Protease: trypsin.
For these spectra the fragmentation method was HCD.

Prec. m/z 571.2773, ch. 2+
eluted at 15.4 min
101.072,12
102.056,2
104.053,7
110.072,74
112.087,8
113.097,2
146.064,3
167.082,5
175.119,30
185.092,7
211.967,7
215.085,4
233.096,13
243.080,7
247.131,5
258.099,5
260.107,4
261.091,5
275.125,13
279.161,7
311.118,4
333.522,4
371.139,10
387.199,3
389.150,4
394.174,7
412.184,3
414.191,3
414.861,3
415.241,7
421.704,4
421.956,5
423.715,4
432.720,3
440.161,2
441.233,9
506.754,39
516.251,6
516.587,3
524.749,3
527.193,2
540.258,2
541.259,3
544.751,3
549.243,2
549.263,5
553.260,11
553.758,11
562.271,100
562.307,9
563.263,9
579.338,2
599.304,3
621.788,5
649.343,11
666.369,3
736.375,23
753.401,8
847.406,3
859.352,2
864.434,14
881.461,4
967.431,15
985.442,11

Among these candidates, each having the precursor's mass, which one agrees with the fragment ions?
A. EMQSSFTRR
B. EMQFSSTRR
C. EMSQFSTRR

EMQSSFTRR, labeled A. The b and y ions that match come to 10 for A, 8 for B and 7 for C.

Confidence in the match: secure, 99%
Annotation: immonium Q (101.072), a1 (102.056), immonium M (104.053), immonium R-NH3 (112.087), y1 (175.119), a2 (233.096), b2-H2O (243.080), internal MQ (260.107), b2 (261.091), b3-H2O (371.139), b3 (389.150), y3-NH3 (415.241), y7-NH3++ (432.720), y7++ (441.233), y8++ (506.754), p-H2O++ (562.271), y4-NH3 (562.307), y4 (579.338), y5-NH3 (649.343), y5 (666.369), y6-NH3 (736.375), y6 (753.401), y7-NH3 (864.434), y7 (881.461), b8 (967.431)